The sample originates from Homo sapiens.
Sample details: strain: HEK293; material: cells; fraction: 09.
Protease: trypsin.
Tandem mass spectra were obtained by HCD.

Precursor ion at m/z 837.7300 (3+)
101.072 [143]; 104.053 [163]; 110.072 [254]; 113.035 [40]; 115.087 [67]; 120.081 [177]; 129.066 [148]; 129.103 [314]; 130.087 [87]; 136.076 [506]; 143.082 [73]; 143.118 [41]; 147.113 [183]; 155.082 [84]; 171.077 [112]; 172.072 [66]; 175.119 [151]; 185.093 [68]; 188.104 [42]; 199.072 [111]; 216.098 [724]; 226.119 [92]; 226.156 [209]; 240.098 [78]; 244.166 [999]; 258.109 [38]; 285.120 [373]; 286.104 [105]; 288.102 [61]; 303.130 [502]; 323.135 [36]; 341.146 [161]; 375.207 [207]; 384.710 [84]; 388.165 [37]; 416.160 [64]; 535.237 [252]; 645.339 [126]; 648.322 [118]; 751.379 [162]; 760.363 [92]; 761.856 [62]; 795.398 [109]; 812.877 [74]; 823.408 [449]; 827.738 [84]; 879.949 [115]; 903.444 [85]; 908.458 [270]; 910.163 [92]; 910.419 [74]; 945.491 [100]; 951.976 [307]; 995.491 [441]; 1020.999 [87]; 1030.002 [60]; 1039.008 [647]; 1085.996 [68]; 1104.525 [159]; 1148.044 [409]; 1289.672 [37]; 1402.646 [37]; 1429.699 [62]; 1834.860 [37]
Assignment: TNSM(+15.99)SSSGLGSPNRSSPSIIC(+57.02)MPK (0.80); TNSMSSSGLGSP(+15.99)NRSSPSIIC(+57.02)MPK (0.10)
Too few site-determining ions to place the modification firmly.
Protein match: CCR4-NOT transcription complex subunit 2 (CNOT2, Q9NZN8)
Location: 155-178
Protein's organism: Homo sapiens
Precursor neutral mass: 2510.168 Da
Fragment assignments, taking the likeliest candidate: imm(M) at 104.053, y1-H2O at 129.103, y1-NH3 at 130.087, y1 at 147.113, b2-NH3 at 199.072, b2 at 216.098, y2-H2O at 226.156, y2 at 244.166, b3-H2O at 285.120, b3-NH3 at 286.104, b3 at 303.130, y3 at 375.207, y4 at 535.237, y5 at 648.322, y8 at 945.491